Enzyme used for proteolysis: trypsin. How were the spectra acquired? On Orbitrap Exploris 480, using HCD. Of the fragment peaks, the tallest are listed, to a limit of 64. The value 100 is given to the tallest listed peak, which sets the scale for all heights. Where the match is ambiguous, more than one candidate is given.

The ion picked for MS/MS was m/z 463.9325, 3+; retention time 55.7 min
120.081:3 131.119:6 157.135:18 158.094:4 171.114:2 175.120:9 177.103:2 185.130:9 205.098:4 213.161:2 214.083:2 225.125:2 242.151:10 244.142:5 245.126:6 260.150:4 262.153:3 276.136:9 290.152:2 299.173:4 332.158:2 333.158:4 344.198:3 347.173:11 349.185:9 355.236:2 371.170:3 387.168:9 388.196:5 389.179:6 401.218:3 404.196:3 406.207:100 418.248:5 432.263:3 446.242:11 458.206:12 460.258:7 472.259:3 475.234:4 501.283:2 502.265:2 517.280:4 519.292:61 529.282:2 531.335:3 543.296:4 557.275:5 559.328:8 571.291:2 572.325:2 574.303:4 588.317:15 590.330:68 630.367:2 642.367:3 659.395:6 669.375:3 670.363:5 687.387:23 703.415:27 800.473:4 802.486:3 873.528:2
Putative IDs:
1. LQGFAAVLAIGSSR (very high)
PTMs: none
Precursor mass error: -1.4 ppm
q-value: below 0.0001
Precursor neutral mass: 1388.776 Da
Labelled peaks: 120.08 = immonium F | 157.14 = int(LA-CO) | 158.09 = y1-NH3+ | 171.11 = int(AV) | 175.12 = y1+ | 177.10 = int(GF-CO) | 185.13 = int(LA) | 205.10 = int(GF) | 213.16 = int(VL) | 225.13 = b2-NH3+ | 242.15 = b2+ | 244.14 = y2-H2O+ | 245.13 = y2-NH3+ | 260.15 = y5++ | 262.15 = y2+ | 276.14 = int(GFA) | 290.15 = int(FAA) | 299.17 = b3+ | 332.16 = y3-NH3+ | 333.16 = int(QGF) | 347.17 = int(GFAA) | 349.19 = y3+ | 355.24 = int(AAVL) | 388.20 = y4-H2O+ | 389.18 = y4-NH3+ | 404.20 = int(QGFA) | 406.21 = y4+ | 418.25 = a4+ | 446.24 = b4+ | 501.28 = y5-H2O+ | 502.27 = y5-NH3+ | 517.28 = b5+ | 519.29 = y5+ | 571.29 = b6-NH3+ | 572.33 = y6-H2O+ | 588.32 = b6+ | 590.33 = y6+ | 659.40 = a7+ | 669.38 = b7-H2O+ | 670.36 = b7-NH3+ | 687.39 = b7+ | 703.42 = y7+ | 800.47 = b8+ | 802.49 = y8+ | 873.53 = y9+